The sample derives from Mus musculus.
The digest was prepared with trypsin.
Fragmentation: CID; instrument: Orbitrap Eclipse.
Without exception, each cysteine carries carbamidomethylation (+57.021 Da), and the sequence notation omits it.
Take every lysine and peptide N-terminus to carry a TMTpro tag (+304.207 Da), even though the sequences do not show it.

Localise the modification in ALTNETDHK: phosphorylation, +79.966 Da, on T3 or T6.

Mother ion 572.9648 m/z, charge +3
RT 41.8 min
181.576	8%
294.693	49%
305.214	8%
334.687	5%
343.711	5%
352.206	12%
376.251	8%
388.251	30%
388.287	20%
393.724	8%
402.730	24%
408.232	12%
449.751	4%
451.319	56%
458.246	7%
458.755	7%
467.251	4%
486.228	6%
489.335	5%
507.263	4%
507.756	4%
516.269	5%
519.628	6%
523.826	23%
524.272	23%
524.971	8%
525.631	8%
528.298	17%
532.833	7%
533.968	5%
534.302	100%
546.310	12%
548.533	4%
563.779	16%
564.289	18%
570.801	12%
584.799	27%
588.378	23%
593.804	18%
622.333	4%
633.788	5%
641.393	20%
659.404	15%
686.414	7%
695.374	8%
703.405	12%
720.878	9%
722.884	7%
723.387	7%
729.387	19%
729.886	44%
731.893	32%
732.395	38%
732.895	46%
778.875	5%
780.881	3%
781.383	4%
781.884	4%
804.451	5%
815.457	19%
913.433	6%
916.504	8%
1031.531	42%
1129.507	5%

Judged by y_4++ at 402.730, y_6++ at 524.272 and b_5 at 913.433, the fit is to T3 and not to T6. Site: T3. Peptide: ALT(ph)NETDHK.

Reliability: secure, 99%
Peak annotations: y_1 451.319; y_2++ 294.693; b_7-H3PO4 1031.531; b_8-H3PO4++ 584.799; y_4++ 402.730; y_2 588.378; y_6++ 524.272; b_5-H3PO4 815.457; y_3 703.405; y_3++ 352.206; b_6-H3PO4 916.504; y_4-H2O++ 393.724; whole tag 305.214; b_1 376.251; b_4-H3PO4 686.414; y_5-H2O++ 458.246; b_5 913.433; b_8++ 633.788; b_2 489.335; y_4 804.451; b_7 1129.507; y_8-H3PO4++ 622.333; y_5++ 467.251